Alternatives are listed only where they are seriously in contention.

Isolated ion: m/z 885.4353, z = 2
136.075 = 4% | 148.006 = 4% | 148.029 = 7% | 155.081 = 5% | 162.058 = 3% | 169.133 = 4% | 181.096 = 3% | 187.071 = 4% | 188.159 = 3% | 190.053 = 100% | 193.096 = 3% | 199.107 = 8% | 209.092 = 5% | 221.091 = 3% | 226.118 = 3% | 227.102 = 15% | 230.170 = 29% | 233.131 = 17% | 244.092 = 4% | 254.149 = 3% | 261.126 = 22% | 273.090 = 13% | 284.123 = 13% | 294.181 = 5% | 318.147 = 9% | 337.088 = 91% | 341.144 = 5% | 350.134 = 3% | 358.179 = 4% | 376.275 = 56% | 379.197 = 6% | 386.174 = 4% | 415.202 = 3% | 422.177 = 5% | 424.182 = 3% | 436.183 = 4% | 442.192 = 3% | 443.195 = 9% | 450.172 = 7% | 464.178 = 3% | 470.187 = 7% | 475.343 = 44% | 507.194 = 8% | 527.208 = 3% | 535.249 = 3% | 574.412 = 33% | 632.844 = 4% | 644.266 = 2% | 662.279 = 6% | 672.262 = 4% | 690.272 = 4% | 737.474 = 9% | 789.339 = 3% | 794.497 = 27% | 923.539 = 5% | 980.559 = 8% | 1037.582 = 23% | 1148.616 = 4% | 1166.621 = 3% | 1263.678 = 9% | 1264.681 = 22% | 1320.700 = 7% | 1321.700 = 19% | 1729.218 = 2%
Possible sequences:
* (ac)-M(ox)M(ox)LGPEGGEGYVVK(tmt) (almost certain, 99%)
Intensity explained: 84% | Bond coverage: 13 of 13 | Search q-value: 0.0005 | Protein match: Heterogeneous nuclear ribonucleoprotein F (Hnrnpf, Q9Z2X1) | Residues: 1-14 | Species: Mus musculus | Measured neutral mass: 1768.856 Da | Order not fixed by the main ion series: none
Fragment assignments:
ion	m/z
b1	190.053
b2	337.088
y1	376.275
y2	475.343
y3	574.412
intact tag	230.170
y5	794.497
y8	1037.582
M(ox)L internal	261.126
M(ox)L-CO internal	233.131
PE internal	227.102
b2-CH4SO	273.090
GPE internal	284.123
M(ox)LG internal	318.147
b4-CH4SO	443.195
y10	1263.678
y4	737.474
PE-CO internal	199.107
y7	980.559
b4	507.194
PEGGE internal	470.187
b3	450.172
y11	1320.700
GP internal	155.081
GPEG internal	341.144
y6	923.539
PE-H2O internal	209.092
a3	422.177
EGG internal	244.092
y9-H2O	1148.616
EG internal	187.071
b3-CH4SO	386.174
Y immonium	136.075
y9	1166.621
a1	162.058
M(ox)LGP internal	415.202
EGY internal	350.134
GY internal	221.091
PEGGEG internal	527.208
GY-CO internal	193.096

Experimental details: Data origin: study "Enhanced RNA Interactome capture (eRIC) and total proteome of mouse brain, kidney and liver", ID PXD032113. The sample analysed here came from Mus musculus. Conditions of this sample: strain: C57BL/6J; genotype: wild type. The proteins had been digested by trypsin. Recorded on Orbitrap Fusion Lumos.